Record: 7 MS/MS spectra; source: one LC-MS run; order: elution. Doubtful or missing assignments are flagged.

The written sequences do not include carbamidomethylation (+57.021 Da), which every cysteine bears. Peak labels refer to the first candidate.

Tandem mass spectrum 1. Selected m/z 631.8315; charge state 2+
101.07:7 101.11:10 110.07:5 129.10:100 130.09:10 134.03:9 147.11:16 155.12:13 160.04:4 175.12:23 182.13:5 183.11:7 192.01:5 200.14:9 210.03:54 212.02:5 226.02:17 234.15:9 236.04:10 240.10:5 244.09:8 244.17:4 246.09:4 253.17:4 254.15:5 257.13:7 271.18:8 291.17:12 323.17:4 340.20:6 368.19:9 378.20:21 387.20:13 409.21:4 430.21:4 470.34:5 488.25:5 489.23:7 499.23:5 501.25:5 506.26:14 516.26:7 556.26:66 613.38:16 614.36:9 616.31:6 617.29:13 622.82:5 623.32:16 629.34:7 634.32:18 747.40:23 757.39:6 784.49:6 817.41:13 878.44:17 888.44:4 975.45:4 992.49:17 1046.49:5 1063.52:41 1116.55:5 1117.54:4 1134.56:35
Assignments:
m/z 147.11: y1
m/z 234.15: y2
m/z 291.17: y3
m/z 378.20: y4
m/z 506.26: y5
m/z 634.32: y6
m/z 747.40: y7
m/z 878.44: y8
m/z 992.49: y9
m/z 1063.52: y10
m/z 1134.56: y11
m/z 200.14: b2
m/z 271.18: b3
m/z 516.26: b5
m/z 1116.55: b11
m/z 129.10: y1-H2O
m/z 130.09: y1-NH3
m/z 488.25: y5-H2O
m/z 489.23: y5-NH3
m/z 616.31: y6-H2O
m/z 617.29: y6-NH3
m/z 975.45: y9-NH3
m/z 1046.49: y10-NH3
m/z 1117.54: y11-NH3
m/z 182.13: b2-H2O
m/z 183.11: b2-NH3
m/z 253.17: b3-H2O
m/z 254.15: b3-NH3
m/z 368.19: b4-NH3
m/z 499.23: b5-NH3
m/z 101.11: a1
m/z 623.32: prec-NH3++
m/z 246.09: int(NM)
m/z 257.13: int(QQ)
m/z 501.25: int(MLQQ)
m/z 101.07: Imm-Q
Putative peptide: KAANMLQQSGSK
Chance of being right: 0.99
Calculated monoisotopic mass: 1261.6449 Da | Precursor neutral mass: 1261.648 Da

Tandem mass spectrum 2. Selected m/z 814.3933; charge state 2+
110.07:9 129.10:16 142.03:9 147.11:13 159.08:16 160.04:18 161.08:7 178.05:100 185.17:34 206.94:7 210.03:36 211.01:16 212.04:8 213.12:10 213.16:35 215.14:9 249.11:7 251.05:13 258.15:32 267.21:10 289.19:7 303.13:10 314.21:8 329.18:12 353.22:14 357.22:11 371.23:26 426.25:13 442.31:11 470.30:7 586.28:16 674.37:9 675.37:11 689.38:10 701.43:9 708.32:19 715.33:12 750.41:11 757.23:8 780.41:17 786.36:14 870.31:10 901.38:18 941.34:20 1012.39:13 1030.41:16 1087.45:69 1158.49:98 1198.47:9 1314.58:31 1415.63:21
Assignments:
m/z 147.11: y1
m/z 289.19: y3
m/z 426.25: y4
m/z 586.28: y5
m/z 715.33: y6
m/z 786.36: y7
m/z 901.38: y8
m/z 1087.45: y10
m/z 1158.49: y11
m/z 1314.58: y13
m/z 1415.63: y14
m/z 708.32: y14++
m/z 213.16: b2
m/z 314.21: b3
m/z 371.23: b4
m/z 470.30: b5
m/z 129.10: y1-H2O
m/z 353.22: b4-H2O
m/z 185.17: a2
m/z 442.31: a5
m/z 159.08: int(TG)
m/z 215.14: int(LT)
m/z 258.15: int(TGV)
m/z 329.18: int(TGVA)
m/z 110.07: Imm-H
Putative peptide: VLTGVAGEDAECHAAK
Chance of being right: 0.99
Calculated monoisotopic mass: 1626.7672 Da | Precursor neutral mass: 1626.772 Da

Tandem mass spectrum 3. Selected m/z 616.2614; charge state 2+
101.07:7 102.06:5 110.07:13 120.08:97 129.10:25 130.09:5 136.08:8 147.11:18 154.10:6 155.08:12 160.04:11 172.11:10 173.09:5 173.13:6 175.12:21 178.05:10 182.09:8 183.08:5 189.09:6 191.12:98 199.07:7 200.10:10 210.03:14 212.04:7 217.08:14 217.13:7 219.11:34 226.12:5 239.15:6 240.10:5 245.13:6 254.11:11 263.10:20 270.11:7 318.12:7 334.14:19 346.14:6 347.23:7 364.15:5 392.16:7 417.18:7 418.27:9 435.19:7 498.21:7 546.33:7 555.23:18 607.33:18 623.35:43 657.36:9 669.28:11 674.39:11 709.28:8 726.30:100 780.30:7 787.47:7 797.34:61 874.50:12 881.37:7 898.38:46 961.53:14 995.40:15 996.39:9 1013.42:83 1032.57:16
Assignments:
m/z 175.12: y1
m/z 498.21: y3
m/z 555.23: y4
m/z 669.28: y5
m/z 726.30: y6
m/z 797.34: y7
m/z 898.38: y8
m/z 1013.42: y9
m/z 219.11: b2
m/z 334.14: b3
m/z 435.19: b4
m/z 318.12: y2-NH3
m/z 709.28: y6-NH3
m/z 881.37: y8-NH3
m/z 995.40: y9-H2O
m/z 996.39: y9-NH3
m/z 417.18: b4-H2O
m/z 191.12: a2
m/z 155.08: int(TA-H2O)
m/z 173.09: int(TA)
m/z 189.09: int(DT-CO)
m/z 199.07: int(DT-H2O)
m/z 217.08: int(DT)
m/z 263.10: int(FD)
m/z 346.14: int(FDT-H2O)
m/z 364.15: int(FDT)
m/z 392.16: int(GNGY)
m/z 120.08: Imm-F
m/z 136.08: Imm-Y
Putative peptide: AFDTAGNGYCR
Chance of being right: 0.99
Calculated monoisotopic mass: 1230.5088 Da | Precursor neutral mass: 1230.508 Da
Likely co-fragmented peptide: QAASSLQQASLK/2 at m/z 616.34, with y1 147.11, b2 200.10, y3 347.23, y4 418.27, y5 546.33, y6 674.39, y7 787.47, y8 874.50, y9 961.53, y10 1032.57

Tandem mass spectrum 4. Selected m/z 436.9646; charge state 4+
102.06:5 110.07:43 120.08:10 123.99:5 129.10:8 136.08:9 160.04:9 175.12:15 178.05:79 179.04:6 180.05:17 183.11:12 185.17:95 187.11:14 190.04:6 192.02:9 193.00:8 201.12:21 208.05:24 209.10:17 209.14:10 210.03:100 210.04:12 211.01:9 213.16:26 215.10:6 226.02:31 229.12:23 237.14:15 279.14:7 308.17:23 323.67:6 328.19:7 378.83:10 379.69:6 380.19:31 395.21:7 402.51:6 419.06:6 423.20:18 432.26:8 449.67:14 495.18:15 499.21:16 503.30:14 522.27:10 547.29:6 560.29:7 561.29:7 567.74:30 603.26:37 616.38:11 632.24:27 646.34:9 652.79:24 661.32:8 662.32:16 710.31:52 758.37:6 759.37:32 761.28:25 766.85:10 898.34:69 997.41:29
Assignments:
m/z 175.12: y1
m/z 495.18: y3
m/z 632.24: y4
m/z 898.34: y6
m/z 449.67: y6++
m/z 997.41: y7
m/z 499.21: y7++
m/z 567.74: y8++
m/z 378.83: y8+++
m/z 603.26: y9++
m/z 402.51: y9+++
m/z 652.79: y10++
m/z 710.31: y11++
m/z 766.85: y12++
m/z 213.16: b2
m/z 185.17: a2
m/z 187.11: int(DV-CO)
m/z 201.12: int(LD-CO)
m/z 209.10: int(AH)
m/z 209.14: int(HV-CO)
m/z 215.10: int(DV)
m/z 229.12: int(LD)
m/z 237.14: int(HV)
m/z 308.17: int(VAH)
m/z 328.19: int(VLD)
m/z 423.20: int(DVAH)
m/z 102.06: Imm-E
m/z 110.07: Imm-H
Putative peptide: LVLDVAHVHEHCCR
Chance of being right: 0.99
Calculated monoisotopic mass: 1743.8297 Da | Precursor neutral mass: 1743.829 Da

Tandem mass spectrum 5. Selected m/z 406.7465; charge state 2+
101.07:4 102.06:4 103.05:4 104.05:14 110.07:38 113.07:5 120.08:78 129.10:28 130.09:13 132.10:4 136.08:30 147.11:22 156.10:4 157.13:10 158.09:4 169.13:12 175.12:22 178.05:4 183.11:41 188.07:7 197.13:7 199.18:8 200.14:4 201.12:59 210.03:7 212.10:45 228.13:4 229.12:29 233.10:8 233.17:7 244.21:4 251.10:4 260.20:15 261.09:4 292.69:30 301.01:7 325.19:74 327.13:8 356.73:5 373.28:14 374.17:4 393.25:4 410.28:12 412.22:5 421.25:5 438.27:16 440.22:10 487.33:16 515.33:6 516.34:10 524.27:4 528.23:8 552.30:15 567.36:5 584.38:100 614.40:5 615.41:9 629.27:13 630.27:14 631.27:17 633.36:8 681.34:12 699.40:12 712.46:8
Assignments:
m/z 147.11: y1
m/z 260.20: y2
m/z 373.28: y3
m/z 487.33: y4
m/z 584.38: y5
m/z 292.69: y5++
m/z 699.40: y6
m/z 229.12: b2
m/z 440.22: b4
m/z 129.10: y1-H2O
m/z 130.09: y1-NH3
m/z 567.36: y5-NH3
m/z 201.12: a2
m/z 412.22: a4
m/z 325.19: int(PNL)
m/z 327.13: int(DPN)
m/z 438.27: int(PNLL)
Putative peptide: LDPNLLK
Chance of being right: 0.99
Calculated monoisotopic mass: 811.4804 Da | Precursor neutral mass: 811.478 Da

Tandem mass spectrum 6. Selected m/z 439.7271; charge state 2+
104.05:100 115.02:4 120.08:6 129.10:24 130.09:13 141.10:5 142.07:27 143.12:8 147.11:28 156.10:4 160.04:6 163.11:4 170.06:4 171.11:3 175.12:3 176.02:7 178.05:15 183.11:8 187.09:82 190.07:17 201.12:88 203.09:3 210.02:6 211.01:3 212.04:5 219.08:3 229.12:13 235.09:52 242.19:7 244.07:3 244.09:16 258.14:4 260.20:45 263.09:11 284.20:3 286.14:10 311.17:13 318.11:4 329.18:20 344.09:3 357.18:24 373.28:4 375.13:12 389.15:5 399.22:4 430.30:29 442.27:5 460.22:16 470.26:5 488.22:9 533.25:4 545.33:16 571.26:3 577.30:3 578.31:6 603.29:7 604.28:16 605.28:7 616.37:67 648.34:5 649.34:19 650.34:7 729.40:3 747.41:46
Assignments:
m/z 147.11: y1
m/z 171.11: b2
m/z 357.18: b4
m/z 488.22: b5
m/z 129.10: y1-H2O
m/z 130.09: y1-NH3
m/z 143.12: a2
m/z 329.18: a4
m/z 460.22: a5
m/z 104.05: Imm-M
Putative peptide: GIEGMIMK
Chance of being right: 0.55
Precursor neutral mass: 877.440 Da

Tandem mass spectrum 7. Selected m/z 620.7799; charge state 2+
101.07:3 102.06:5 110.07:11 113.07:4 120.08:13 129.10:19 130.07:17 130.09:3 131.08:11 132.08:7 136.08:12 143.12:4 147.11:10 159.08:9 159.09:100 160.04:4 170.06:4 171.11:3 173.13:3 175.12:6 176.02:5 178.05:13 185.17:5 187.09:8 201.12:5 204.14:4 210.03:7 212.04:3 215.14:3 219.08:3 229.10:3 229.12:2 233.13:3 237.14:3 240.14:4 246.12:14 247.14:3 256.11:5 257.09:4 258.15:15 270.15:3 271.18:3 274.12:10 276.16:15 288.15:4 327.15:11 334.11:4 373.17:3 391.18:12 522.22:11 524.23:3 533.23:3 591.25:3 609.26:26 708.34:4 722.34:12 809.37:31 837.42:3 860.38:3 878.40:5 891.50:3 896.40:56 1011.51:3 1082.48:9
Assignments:
m/z 147.11: y1
m/z 276.16: y2
m/z 391.18: y3
m/z 522.22: y4
m/z 609.26: y5
m/z 722.34: y6
m/z 809.37: y7
m/z 896.40: y8
m/z 1082.48: y9
m/z 159.08: b2
m/z 129.10: y1-H2O
m/z 130.09: y1-NH3
m/z 258.15: y2-H2O
m/z 373.17: y3-H2O
m/z 591.25: y5-H2O
m/z 878.40: y8-H2O
m/z 533.23: y9-NH3++
m/z 327.15: b3-H2O
m/z 131.08: a2
m/z 173.13: int(SL-CO)
m/z 201.12: int(SL)
m/z 219.08: int(SM)
m/z 246.12: int(SW-CO)
m/z 256.11: int(SW-H2O)
m/z 270.15: int(SSL-H2O)
m/z 274.12: int(SW)
m/z 288.15: int(SSL)
m/z 334.11: int(SMD)
m/z 102.06: Imm-E
m/z 159.09: Imm-W
Putative peptide: ASWSSLSMDEK
Chance of being right: 0.99
Calculated monoisotopic mass: 1239.5442 Da | Precursor neutral mass: 1239.545 Da

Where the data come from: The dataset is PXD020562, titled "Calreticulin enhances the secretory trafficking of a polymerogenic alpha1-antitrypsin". Species: Homo sapiens. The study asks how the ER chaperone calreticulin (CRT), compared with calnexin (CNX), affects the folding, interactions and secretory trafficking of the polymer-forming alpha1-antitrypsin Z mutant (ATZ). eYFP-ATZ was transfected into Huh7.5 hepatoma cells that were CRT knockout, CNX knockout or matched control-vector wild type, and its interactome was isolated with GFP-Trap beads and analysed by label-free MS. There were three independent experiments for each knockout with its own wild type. The sample: strain: Huh7.5; material: hepatoma cells; treatment: transfected with eYFP-ATZ; extract: GFP-Trap pull-down of eYFP-ATZ. Digestion of the proteins employed trypsin. Fragmentation | HCD.